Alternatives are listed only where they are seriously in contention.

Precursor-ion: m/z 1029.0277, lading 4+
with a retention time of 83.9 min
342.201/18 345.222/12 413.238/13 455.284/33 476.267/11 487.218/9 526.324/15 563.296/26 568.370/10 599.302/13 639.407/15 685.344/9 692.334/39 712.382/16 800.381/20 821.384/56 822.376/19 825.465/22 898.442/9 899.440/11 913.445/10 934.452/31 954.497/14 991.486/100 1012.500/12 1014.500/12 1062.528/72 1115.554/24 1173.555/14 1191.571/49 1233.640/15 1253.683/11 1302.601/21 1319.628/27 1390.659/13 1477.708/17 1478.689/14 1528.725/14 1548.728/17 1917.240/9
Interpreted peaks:
y9	991.486
y10	1062.528
y7	821.384
y11	1191.571
y6	692.334
b4	455.284
y8	934.452
y12	1319.628
y5	563.296
b8	825.465
y12-NH3	1302.601
int. LLD	342.201
y15	1548.728
y14	1477.708
b23 2+	1233.640
b6	639.407
y11-H2O	1173.555
y13	1390.659
int. LDIA	413.238
y3	345.222
y4	476.267
b5	568.370
Leading candidate: ILLDIADALEANVTTIKAENELDVASAQEAGLEESMVAR (prob. 0.90)
PTMs: none; Elemental formula: C175H294N46O65S; Monoisotopic mass: 4112.0835 Da; Matched intensity: 72%; Backbone bonds with an ion: 18 of 38; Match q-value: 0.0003; Precursor neutral mass: 4112.082 Da

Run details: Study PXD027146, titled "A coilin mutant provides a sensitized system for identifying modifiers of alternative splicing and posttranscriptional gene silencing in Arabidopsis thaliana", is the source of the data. Species sampled: Arabidopsis thaliana. Experimental condition: strain: Col-0; material: seedlings; time: 2 weeks old. Proteolysis was carried out with trypsin. The instrument was Q Exactive, and the fragmentation method was HCD.